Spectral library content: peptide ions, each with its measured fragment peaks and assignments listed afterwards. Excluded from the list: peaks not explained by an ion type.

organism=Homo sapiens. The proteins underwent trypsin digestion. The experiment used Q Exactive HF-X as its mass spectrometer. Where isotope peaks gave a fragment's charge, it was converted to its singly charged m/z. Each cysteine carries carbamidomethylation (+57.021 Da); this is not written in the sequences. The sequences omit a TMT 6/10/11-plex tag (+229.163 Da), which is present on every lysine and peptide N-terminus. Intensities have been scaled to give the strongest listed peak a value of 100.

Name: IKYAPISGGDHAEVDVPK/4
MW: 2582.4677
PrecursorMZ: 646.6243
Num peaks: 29
110.071 46 Imm-H
136.076 3 Imm-Y
201.087 2 internal-AE
209.103 2 internal-HA
230.170 19 tag ion
343.254 3 b1
376.276 11 y1
473.328 66 y2
572.397 10 y3
687.424 8 y4
700.512 2 b2
786.494 5 y5
863.574 6 b3
906.617 6 a4
915.537 4 y6
934.612 23 b4
1116.754 5 a6
1144.746 12 b6
1231.781 6 b7
1345.825 6 b9
1460.851 100 b10
1569.915 30 a11
1579.901 6 b11-H2O
1597.910 38 b11
1640.952 5 a12
1668.947 15 b12
1797.989 36 b13
1994.069 2 b15-H2O
2012.084 22 b15
Est. probability: 99%